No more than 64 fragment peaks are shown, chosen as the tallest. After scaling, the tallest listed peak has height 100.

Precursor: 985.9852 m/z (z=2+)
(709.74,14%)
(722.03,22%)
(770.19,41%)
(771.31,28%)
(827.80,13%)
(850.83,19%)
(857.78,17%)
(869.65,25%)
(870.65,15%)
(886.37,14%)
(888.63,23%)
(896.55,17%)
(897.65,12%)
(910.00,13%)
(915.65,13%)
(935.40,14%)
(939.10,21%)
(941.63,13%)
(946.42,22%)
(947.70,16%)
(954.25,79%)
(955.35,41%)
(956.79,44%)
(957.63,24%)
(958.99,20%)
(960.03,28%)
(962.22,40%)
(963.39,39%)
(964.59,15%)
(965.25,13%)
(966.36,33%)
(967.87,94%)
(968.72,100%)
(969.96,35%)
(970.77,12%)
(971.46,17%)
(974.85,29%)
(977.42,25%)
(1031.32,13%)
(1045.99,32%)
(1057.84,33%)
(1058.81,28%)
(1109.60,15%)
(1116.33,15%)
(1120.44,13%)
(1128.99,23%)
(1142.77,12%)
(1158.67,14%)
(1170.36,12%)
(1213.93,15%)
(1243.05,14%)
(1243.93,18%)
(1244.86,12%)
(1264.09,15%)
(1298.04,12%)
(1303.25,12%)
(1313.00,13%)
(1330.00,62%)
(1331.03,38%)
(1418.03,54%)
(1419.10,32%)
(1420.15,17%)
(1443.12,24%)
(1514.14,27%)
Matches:
1. EAAWAISNATSGGTHEQIK (prob. 0.99)
PTMs: none | Elemental formula: C84H131N25O30 | Monoisotopic mass: 1969.9494 Da | Explained intensity: 26% | Bonds covered: 10 of 18 | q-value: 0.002 | Precursor neutral mass: 1969.956 Da | Order taken from the database: E1-A2, G12-K19
Fragment assignments: 850.83 is y16++; 869.65 is y8; 870.65 is y8 iso1; 886.37 is y17++; 956.79 is y9; 957.63 is y9 iso1; 977.42 is precursor-H2O++; 1057.84 is y10; 1058.81 is y10 iso1; 1128.99 is y11; 1142.77 is b12-NH3; 1243.05 is y12; 1330.00 is y13; 1331.03 is y13 iso1; 1443.12 is y14; 1514.14 is y15

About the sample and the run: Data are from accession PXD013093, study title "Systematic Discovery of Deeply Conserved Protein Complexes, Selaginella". Sample organism: Selaginella moellendorffii. Conditions of this sample: run type: fraction series; material: green tissue; extract: native protein extract, size exclusion chromatography; fraction: SEC fraction 20. Peptides were produced with trypsin as the protease. Note that the instrument was Orbitrap Fusion Lumos. Fragments were measured at unit resolution, so match them within 0.5 m/z.